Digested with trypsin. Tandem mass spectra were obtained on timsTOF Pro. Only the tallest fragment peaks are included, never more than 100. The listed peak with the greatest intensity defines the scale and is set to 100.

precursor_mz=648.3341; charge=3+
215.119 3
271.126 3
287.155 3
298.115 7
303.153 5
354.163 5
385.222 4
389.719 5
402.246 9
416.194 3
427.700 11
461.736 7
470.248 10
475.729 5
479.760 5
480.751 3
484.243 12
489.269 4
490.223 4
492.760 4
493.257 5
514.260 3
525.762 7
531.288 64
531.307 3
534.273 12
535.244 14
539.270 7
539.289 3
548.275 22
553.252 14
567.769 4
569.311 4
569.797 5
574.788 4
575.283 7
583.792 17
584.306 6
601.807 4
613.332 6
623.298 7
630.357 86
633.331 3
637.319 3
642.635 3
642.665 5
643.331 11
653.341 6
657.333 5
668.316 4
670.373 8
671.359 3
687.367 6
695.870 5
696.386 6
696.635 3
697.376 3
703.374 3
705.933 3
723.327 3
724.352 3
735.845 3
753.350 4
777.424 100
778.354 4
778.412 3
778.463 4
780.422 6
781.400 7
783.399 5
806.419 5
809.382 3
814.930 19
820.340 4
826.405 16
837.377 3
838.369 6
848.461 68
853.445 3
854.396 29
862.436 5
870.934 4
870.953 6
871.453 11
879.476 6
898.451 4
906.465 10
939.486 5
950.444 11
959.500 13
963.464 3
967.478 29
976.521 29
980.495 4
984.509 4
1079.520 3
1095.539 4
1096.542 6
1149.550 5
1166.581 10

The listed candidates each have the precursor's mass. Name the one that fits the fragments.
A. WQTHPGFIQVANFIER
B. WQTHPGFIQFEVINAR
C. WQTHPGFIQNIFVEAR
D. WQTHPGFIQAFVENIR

D, sequence WQTHPGFIQAFVENIR. The number of matched b and y ions is 14 for A, 13 for B, 13 for C and 20 for D.

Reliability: very strong, 99%
Peaks accounted for: 777.424: y6, 630.357: y5, 848.461: y7, 531.288: y4, 976.521: y8, 967.478: b8, 854.396: b7, 548.275: b9(2+), 814.930: y14(2+), 583.792: b10(2+), 826.405: a7, 535.244: b4-H2O, 553.252: b4, 959.500: y8-NH3, 484.243: b8(2+), 427.700: b7(2+), 950.444: b8-NH3, 1166.581: b10, 402.246: y3, 575.283: b10-NH3(2+), 539.270: b9-H2O(2+), 298.115: b2-NH3, 687.367: y12-NH3(2+), 613.332: y5-NH3, 806.419: y14-NH3(2+), 475.729: b8-NH3(2+), 642.665: parent-NH3(3+), 695.870: y12(2+), 354.163: b6(2+), 939.486: a8, 479.760: y8-H2O(2+), 657.333: b11(2+), 1149.550: b10-NH3, 385.222: y3-NH3, 574.788: b10-H2O(2+), 1095.539: b9, 416.194: b3, 837.377: b7-NH3, 514.260: y4-NH3